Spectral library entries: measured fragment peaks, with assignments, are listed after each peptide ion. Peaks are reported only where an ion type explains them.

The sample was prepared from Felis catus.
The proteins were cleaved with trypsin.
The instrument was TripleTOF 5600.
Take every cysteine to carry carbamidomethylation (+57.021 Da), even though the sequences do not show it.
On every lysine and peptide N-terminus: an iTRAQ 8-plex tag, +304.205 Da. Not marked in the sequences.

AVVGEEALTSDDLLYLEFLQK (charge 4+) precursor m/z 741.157
102.055 94 (immonium E) / 136.075 250 (immonium Y) /
187.070 179 (GE internal) / 215.137 91 (LT internal) /
243.133 90 (LE internal) / 249.159 149 (LY-CO internal) /
277.154 112 (LY internal) / 305.209 116 (whole tag) /
318.092 200 (SDD internal) / 344.141 80 (DDL internal) /
376.245 730 (b1) / 419.138 127 (TSDD internal) /
431.177 90 (SDDL internal) / 447.315 128 (a2) /
451.314 531 (y1) / 475.314 1000 (b2) /
562.344 250 (y2-NH3) / 574.381 662 (b3) /
579.377 215 (y2) / 631.399 328 (b4) /
692.466 196 (y3) / 760.443 633 (b5) /
839.525 101 (y4) / 889.495 581 (b6) /
960.543 394 (b7) / 968.548 156 (y5) /
1073.635 91 (b8)
Certainty: confident, 99%